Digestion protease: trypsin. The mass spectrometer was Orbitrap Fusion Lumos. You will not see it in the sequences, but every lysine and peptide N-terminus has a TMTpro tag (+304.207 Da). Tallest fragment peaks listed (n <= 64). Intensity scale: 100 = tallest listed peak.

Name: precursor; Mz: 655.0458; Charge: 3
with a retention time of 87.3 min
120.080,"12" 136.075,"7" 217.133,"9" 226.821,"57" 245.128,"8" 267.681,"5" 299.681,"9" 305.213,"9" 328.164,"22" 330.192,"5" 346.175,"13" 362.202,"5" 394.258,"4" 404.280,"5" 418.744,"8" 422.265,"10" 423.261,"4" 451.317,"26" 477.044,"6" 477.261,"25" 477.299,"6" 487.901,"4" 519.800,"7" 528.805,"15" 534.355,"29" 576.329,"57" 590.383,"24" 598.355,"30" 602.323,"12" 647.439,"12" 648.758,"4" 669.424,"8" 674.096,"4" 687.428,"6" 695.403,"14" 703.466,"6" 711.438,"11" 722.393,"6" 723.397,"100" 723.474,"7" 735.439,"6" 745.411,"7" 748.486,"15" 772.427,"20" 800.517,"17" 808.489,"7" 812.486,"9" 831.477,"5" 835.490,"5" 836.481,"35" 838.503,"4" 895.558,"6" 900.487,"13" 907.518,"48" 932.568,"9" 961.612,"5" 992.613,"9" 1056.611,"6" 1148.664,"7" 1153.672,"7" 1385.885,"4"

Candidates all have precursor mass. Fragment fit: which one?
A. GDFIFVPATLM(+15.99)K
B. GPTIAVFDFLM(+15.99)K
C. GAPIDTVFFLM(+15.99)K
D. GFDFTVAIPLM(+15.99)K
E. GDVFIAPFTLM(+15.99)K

E (GDVFIAPFTLM(+15.99)K). Matched ions (b and y): 6 for A, 4 for B, 4 for C, 6 for D and 12 for E.

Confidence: 99%
Fragment annotation: imm(F) at 120.08; internal PF-CO at 217.13; internal PF at 245.13; y2-CH4SO++ at 267.68; y2++ at 299.68; intact tag at 305.21; internal PFT-H2O at 328.16; internal PFT at 346.18; y1 at 451.32; b2 at 477.26; y6-H2O++ at 519.80; y6++ at 528.81; y2-CH4SO at 534.36; b3 at 576.33; y2 at 598.36; y3-CH4SO at 647.44; a4 at 695.40; y3 at 711.44; b4 at 723.40; y4-CH4SO at 748.49; a5 at 808.49; y4 at 812.49; b5 at 836.48; y5-CH4SO at 895.56; b6 at 907.52; y6-CH4SO at 992.61; y6 at 1056.61